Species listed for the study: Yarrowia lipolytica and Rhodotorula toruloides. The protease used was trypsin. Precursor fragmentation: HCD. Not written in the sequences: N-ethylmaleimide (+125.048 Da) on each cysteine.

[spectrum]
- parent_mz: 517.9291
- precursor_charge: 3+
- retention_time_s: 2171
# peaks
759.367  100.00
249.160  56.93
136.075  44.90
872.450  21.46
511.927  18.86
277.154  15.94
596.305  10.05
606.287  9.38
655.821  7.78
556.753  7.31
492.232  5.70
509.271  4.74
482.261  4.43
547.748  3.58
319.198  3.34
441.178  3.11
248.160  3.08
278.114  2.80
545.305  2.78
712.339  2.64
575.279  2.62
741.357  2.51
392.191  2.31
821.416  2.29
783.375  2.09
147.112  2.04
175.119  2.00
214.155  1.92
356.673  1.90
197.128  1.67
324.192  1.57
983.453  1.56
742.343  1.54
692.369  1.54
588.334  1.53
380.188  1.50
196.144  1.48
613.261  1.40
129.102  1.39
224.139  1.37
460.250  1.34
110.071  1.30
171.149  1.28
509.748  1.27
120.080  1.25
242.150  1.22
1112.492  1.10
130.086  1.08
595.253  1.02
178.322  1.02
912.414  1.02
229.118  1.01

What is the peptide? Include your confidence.
  QLVVEAEAHDEGVR [99%]

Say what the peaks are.
175.12 = y1, 460.25 = y4, 575.28 = y5, 712.34 = y6, 356.67 = y6++, 783.38 = y7, 392.19 = y7++, 912.41 = y8, 983.45 = y9, 492.23 = y9++, 1112.49 = y10, 556.75 = y10++, 606.29 = y11++, 655.82 = y12++, 242.15 = b2, 547.75 = y10-H2O++, 224.14 = b2-H2O, 324.19 = b3-NH3, 214.16 = a2, 511.93 = precursor-H2O+++, 110.07 = immonium H

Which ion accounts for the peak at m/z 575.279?
Ion: y5. m/z: 575.279. Corresponds to the last 5 residues (DEGVR), charge 1+.

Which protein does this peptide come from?
Uncharacterized protein (FGENESH: predicted gene_7.472, A0A0K3CLZ6, Rhodotorula toruloides), residues 31 to 44.